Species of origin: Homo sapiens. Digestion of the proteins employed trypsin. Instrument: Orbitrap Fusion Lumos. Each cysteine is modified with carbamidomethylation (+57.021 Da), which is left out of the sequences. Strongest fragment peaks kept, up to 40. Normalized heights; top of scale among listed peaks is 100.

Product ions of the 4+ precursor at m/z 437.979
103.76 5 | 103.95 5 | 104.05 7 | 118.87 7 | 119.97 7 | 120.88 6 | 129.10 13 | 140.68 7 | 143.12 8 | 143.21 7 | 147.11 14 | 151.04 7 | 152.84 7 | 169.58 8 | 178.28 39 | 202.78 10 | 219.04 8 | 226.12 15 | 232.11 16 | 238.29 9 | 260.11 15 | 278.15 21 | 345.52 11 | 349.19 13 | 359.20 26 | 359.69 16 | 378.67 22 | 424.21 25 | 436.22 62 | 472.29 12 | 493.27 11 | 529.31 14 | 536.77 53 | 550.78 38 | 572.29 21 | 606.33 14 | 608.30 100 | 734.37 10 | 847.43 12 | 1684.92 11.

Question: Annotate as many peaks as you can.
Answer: 147.11 y1, 278.15 y2, 349.19 y3, 436.22 y4, 606.33 y6, 260.11 b2, 847.43 b7, 424.21 b7++, 536.77 b10++, 572.29 b11++, 129.10 y1-H2O, 232.11 a2, 226.12 int. PAG, 104.05 immonium M

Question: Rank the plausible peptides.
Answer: CVVHIHTPAGAAVSAMK
Probability: 99%
Could also be: n/a

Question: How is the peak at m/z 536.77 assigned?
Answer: The identity of the m/z 536.77 peak is b10++: the first 10 residues (CVVHIHTPAG), charge 2+.

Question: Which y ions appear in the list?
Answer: y1, y2, y3, y4 and y6.

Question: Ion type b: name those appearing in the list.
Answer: b2, b7, b10 and b11.

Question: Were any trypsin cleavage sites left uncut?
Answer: Zero missed sites.